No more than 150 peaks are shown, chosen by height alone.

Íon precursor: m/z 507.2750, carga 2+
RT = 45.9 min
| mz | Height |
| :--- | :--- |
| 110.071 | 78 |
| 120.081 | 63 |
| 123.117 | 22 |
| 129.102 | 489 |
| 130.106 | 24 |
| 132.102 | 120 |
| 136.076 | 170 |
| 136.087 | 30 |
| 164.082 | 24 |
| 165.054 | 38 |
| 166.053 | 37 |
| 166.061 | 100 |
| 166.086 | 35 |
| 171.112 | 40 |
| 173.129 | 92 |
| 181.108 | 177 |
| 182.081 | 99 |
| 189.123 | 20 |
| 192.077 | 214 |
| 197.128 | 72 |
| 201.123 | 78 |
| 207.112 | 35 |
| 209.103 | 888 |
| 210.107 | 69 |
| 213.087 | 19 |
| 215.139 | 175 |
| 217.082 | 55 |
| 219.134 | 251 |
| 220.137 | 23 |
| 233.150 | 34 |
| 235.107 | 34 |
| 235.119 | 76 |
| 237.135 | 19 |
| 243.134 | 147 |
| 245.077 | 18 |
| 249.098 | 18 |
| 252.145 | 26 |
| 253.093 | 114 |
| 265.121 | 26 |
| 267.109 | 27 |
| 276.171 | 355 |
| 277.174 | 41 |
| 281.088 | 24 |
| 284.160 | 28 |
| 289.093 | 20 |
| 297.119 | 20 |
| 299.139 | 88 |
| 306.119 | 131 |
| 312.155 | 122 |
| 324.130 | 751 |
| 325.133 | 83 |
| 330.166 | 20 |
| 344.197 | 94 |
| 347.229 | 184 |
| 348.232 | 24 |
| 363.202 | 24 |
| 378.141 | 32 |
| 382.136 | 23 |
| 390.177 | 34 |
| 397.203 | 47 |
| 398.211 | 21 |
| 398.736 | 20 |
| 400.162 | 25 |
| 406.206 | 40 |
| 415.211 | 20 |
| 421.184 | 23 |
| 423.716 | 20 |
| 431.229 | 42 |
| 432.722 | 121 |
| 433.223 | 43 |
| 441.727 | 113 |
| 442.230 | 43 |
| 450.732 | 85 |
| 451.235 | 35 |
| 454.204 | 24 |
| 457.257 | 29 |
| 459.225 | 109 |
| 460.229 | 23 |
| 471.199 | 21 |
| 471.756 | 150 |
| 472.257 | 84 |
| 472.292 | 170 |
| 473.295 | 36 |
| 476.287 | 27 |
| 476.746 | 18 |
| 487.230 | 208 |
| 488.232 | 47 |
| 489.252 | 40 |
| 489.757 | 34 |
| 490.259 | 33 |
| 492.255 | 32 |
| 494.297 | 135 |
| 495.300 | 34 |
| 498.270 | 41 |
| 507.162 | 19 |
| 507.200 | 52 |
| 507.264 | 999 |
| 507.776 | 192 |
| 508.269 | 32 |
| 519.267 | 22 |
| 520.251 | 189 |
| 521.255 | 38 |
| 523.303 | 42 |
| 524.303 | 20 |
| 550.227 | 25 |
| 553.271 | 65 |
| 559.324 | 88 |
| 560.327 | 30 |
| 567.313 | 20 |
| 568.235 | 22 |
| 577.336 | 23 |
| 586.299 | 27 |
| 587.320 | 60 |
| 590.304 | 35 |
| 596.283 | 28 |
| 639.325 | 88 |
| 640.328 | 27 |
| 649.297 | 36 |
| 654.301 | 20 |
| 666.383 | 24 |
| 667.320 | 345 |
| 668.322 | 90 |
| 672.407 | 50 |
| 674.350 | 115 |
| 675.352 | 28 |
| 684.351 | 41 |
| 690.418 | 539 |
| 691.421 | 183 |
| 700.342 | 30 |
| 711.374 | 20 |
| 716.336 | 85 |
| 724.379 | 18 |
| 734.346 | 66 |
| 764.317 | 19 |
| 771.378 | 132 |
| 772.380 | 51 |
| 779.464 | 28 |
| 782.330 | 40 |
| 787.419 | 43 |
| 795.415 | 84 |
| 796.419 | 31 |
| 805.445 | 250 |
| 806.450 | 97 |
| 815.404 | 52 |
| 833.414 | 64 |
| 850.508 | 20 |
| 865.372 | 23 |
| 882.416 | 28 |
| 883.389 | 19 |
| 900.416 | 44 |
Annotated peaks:
  110.071 imm H
  120.081 imm F
  132.102 y1
  181.108 a2
  197.128 int PV
  201.123 y2-H2O
  209.103 b2
  210.107 b2 iso1
  213.087 int DP
  219.134 y2
  220.137 y2 iso1
  253.093 int HD
  276.171 int FK
  277.174 int FK iso1
  306.119 b3-H2O
  312.155 int DPV
  324.130 b3
  325.133 b3 iso1
  344.197 int PVF
  347.229 y3
  348.232 y3 iso1
  363.202 int FKS
  421.184 b4
  432.722 b8-H2O^2
  433.223 b8-H2O^2 iso1
  441.727 b8^2
  442.230 b8^2 iso1
  459.225 int DPVF
  460.229 int DPVF iso1
  471.756 y8^2
  472.257 y8^2 iso1
  472.292 int PVFK
  473.295 int PVFK iso1
  476.287 y4-H2O
  492.255 a5
  494.297 y4
  495.300 y4 iso1
  498.270 precursor-H2O^2
  520.251 b5
  521.255 b5 iso1
  559.324 int PVFKS
  560.327 int PVFKS iso1
  639.325 a6
  640.328 a6 iso1
  667.320 b6
  668.322 b6 iso1
  672.407 y6-H2O
  690.418 y6
  691.421 y6 iso1
  795.415 b7
  796.419 b7 iso1
  805.445 y7
  806.450 y7 iso1
Best match: AHDPVFKSI (0.99)
PTMs: none; Monoisotopic mass: 1012.5342 Da; Precursor mass error: +1.2 ppm; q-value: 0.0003; Source protein: Phytanoyl-CoA dioxygenase domain-containing protein 1 (PHYHD1, Q5SRE7); Taxon: Homo sapiens; Observed mass: 1012.535 Da

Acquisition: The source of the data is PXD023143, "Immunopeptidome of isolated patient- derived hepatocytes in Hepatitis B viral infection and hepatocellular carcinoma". The sample was sourced from Homo sapiens. Prep note: protease digestion skipped. Data were collected with HCD fragmentation on Orbitrap Fusion Lumos.